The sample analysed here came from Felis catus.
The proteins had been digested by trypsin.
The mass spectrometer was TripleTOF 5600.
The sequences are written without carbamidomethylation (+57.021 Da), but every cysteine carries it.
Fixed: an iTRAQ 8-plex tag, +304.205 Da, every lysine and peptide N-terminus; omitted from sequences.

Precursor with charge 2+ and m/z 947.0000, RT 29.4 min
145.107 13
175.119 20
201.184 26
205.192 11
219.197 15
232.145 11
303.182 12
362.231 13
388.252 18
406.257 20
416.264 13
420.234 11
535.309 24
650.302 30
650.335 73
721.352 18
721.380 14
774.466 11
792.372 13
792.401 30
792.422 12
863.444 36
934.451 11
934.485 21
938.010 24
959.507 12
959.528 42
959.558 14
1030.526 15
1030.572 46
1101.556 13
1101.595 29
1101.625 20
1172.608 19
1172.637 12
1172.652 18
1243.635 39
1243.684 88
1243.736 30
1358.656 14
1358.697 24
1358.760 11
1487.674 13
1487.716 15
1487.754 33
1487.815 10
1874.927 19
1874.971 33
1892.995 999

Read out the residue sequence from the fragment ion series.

A neutral mass of 1891.985 Da follows from the precursor at m/z 947.0000 with charge 2+.

Starting from water plus a proton (19.018), the y series reads from the C-terminus:
y1 175.119: +156.101 = R
y2 232.145: +57.026 = G
y3 303.182: +71.037 = A
y4 416.264: +113.082 = L/I
y ion 774.466: +358.202 = unidentified residues
y ion 959.528: +185.062 = a gap that fits A + N, or G + Q (order open)
y ion 1030.572: +71.044 = A
y ion 1101.595: +71.023 = A
y ion 1172.637: +71.042 = A
y ion 1243.684: +71.047 = A
y ion 1358.697: +115.013 = D
y ion 1487.754: +129.057 = E
Gap between the last y ion and the whole peptide (MH+): 405.24 = T with the terminal +304.21

The b-ion series, read from the N-terminus, with a start of 1.007 (one proton):
b1 406.257: +405.250 = T with the terminal +304.21
b2 535.309: +129.052 = E
b3 650.335: +115.026 = D
b4 721.380: +71.045 = A
b5 792.401: +71.021 = A
b6 863.444: +71.043 = A
b7 934.485: +71.041 = A

From these steps alone: TEDAAAA[gap 185.062][gap 358.202]LAGR. L is written for L/I.

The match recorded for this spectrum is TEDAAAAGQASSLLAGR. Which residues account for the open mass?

The gap of 185.062 is GQ, calculated 185.080.
The gap of 358.202 is ASSL, calculated 358.185.
Peptide mass: 1891.991 Da (calculated).

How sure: confident, 99%
Peak annotations: 1243.684 is y14, 650.335 is b3, 1030.572 is y11, 959.528 is y10, 863.444 is b6, 1487.754 is y16, 792.401 is b5, 1101.595 is y12, 938.010 is parent-H2O(2+), 535.309 is b2, 1358.697 is y15, 934.485 is b7, 175.119 is y1, 406.257 is b1, 1172.608 is b10-H2O, 721.380 is b4, 1101.556 is b9-H2O, 416.264 is y4, 1172.637 is y13, 303.182 is y3, 232.145 is y2, 774.466 is y8